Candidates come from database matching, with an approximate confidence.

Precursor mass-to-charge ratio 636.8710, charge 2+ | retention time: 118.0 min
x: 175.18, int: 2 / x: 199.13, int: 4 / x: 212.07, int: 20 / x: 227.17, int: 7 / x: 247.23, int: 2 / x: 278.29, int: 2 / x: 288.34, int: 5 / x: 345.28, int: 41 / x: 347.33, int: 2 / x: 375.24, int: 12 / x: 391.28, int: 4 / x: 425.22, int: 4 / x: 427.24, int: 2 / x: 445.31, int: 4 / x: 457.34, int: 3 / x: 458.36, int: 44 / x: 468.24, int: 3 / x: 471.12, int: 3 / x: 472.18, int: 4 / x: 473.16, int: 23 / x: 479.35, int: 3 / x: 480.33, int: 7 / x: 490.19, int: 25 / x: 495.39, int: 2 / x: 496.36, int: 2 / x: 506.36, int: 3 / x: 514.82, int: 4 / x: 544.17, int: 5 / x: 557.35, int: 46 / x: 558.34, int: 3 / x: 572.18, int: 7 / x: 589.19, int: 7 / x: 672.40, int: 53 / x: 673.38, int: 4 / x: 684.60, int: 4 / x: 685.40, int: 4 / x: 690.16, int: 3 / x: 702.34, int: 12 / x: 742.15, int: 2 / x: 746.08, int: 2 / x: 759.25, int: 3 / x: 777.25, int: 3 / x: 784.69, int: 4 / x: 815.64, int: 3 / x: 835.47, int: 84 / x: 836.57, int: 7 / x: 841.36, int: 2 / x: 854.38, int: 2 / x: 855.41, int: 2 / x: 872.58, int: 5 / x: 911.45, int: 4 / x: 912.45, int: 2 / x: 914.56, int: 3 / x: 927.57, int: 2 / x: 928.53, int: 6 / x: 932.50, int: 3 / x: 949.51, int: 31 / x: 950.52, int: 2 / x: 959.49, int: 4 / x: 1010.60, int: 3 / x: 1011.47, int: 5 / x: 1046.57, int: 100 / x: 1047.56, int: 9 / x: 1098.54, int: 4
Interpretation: ILPNYDVLGIR
ID confidence: leaning
Other contenders: LLPNYDVLGIR (doubtful)
Mass alone cannot separate the I and L versions.
Precursor neutral mass: 1271.727 Da
Annotation for the leading candidate:
| m/z | ion |
|---|---|
| 175.18 | y1 |
| 199.13 | a2 |
| 227.17 | b2 |
| 288.34 | y2 |
| 345.28 | y3 |
| 458.36 | y4 |
| 557.35 | y5 |
| 558.34 | y5 M+1 |
| 672.40 | y6 |
| 673.38 | y6 M+1 |
| 835.47 | y7 |
| 836.57 | y7 M+1 |
| 911.45 | b8-NH3 |
| 912.45 | b8-NH3 M+1 |
| 928.53 | b8 |
| 932.50 | y8-NH3 |
| 949.51 | y8 |
| 950.52 | y8 M+1 |
| 1046.57 | y9 |
| 1047.56 | y9 M+1 |
| 1098.54 | b10 |

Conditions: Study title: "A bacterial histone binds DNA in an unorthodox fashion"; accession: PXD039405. The sample: organism: Bdellovibrio bacteriovorus; material: cells; extract: sucrose gradient top fraction (soluble cytosolic proteins); method: LTQ Orbitrap Velos, CID, 120 min stepped gradient. Proteolytic enzyme: trypsin. Fragmentation mode: CID. The fragment scans are low resolution (about ±0.5 m/z).